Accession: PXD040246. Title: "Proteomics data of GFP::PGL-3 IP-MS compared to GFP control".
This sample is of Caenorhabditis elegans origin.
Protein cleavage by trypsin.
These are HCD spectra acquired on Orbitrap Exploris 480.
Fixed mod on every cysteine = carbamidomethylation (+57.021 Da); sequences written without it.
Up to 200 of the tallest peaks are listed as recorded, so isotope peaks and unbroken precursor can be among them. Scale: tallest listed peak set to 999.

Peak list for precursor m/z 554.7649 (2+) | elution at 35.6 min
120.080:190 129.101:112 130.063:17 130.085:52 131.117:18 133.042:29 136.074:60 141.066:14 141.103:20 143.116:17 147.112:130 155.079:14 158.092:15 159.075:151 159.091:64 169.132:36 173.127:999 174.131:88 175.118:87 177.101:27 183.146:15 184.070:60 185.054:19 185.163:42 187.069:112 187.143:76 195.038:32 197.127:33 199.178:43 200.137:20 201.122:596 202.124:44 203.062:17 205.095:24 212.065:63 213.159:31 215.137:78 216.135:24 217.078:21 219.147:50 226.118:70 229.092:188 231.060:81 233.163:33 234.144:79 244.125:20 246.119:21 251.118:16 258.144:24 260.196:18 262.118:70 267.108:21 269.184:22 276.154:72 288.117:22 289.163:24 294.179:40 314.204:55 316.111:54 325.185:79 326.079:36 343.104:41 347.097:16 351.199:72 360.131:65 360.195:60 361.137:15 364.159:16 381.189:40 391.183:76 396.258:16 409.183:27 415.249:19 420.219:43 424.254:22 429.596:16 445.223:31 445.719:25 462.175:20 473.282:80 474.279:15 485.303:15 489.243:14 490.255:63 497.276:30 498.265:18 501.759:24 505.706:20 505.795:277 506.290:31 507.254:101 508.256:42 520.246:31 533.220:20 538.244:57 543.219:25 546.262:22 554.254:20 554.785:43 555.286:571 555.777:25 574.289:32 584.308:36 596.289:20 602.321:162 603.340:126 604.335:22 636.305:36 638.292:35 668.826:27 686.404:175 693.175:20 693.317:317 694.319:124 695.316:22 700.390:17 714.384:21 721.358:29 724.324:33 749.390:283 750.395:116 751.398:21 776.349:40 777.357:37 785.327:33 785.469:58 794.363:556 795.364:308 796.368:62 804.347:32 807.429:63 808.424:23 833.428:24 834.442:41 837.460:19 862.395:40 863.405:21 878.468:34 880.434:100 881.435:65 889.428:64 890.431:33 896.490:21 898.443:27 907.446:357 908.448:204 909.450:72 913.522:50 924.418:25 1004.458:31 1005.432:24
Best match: NNMFELANR [secure, 99%]
PTMs: none | Elemental formula: C46H73N15O15S | Precursor mass error: +1.9 ppm | Cleavages seen: 7 of 8 | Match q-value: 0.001 | Source protein: Structural maintenance of chromosomes protein 4 (smc-4, Q20060) | Location: 1340-1348 | Organism: Caenorhabditis elegans
Peak assignments: 120.08 = Imm-F, 158.09 = y(1)-NH3, 175.12 = y(1), 212.07 = b(2)-NH3, 229.09 = b(2), 289.16 = y(2), 343.10 = b(3)-NH3, 360.13 = b(3), 360.20 = y(3), 361.14 = b(3) isotope, 473.28 = y(4), 584.31 = y(5)-H2O, 602.32 = y(5), 749.39 = y(6), 750.40 = y(6) isotope, 751.40 = y(6) 2nd isotope, 880.43 = y(7), 881.44 = y(7) isotope